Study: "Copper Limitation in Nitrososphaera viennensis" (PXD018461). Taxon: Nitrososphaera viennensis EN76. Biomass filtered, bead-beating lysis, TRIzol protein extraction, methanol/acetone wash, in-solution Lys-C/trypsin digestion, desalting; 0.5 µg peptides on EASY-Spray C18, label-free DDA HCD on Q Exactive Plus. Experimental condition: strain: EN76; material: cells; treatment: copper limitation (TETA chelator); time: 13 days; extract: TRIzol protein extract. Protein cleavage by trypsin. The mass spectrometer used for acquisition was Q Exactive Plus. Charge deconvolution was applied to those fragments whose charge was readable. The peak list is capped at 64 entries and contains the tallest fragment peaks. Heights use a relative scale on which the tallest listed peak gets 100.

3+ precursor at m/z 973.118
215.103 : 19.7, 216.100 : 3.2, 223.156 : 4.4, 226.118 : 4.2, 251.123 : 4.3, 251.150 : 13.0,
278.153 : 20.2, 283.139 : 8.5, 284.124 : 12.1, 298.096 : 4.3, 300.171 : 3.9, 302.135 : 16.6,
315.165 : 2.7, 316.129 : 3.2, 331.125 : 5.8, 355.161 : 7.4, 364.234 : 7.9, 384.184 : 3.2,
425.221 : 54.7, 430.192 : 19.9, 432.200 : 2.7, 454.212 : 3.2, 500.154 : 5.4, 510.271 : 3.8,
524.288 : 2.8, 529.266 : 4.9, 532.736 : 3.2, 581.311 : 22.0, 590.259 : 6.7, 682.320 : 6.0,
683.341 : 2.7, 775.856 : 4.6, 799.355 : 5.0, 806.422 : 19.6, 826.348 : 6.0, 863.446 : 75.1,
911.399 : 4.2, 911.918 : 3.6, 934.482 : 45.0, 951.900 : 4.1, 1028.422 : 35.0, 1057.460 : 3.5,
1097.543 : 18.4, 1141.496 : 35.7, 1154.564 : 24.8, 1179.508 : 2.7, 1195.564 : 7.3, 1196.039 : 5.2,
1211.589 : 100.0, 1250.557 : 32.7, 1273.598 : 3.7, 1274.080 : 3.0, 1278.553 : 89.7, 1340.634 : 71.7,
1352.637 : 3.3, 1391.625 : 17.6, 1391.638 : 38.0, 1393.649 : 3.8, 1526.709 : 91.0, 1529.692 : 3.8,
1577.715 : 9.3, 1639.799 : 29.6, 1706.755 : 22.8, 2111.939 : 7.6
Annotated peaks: 278.153 -> y2+ +MK, 425.221 -> y3+ +F, 524.288 -> y4+ +V, 581.311 -> y5+ +G, 806.422 -> y7+ +PQ, 863.446 -> y8+ +G, 934.482 -> y9+ +A, 1097.543 -> y10+ +Y, 1154.564 -> y11+ +G, 1211.589 -> y12+ +G, 1340.634 -> y13+ +E, 1526.709 -> y14+ +W, 1639.799 -> y15+ +L, 215.103 -> b2+ +VD, 302.135 -> b3+ +S, 430.192 -> b5+ +AG, 529.266 -> b6+ +V, 826.348 -> b8+ +C[Carbamidomethyl]H, 1141.496 -> b11+ +SDL, 1278.553 -> b12+ +H, 1391.638 -> b13+ +L, 1577.715 -> b14+ +W, 1706.755 -> b15+ +E, 2111.939 -> b20+, 284.124 -> b3-H2O+, 355.161 -> b4-H2O+, 1250.557 -> a12+, 216.100 -> int. SAG, 223.156 -> int. LH-CO, 226.118 -> int. PQ, 251.150 -> int. LH, 283.139 -> int. GPQ, 298.096 -> int. C[Carbamidomethyl]H, 300.171 -> int. LW, 315.165 -> int. SAGV, 316.129 -> int. WE, 331.125 -> int. DSAG, 364.234 -> int. LHL, 500.154 -> int. C[Carbamidomethyl]HSD
Putative peptide: VDSAGVC[Carbamidomethyl]HSDLHLWEGGYAGPQGVFMK (confidence 99%)
Modified residues: carbamidomethylation on C7 | Formula: C129H189N35O39S2 | Matched intensity: 87% | Protein match: NAD-dependent alcohol dehydrogenase (adh2, A0A060HK42) | Species: Nitrososphaera viennensis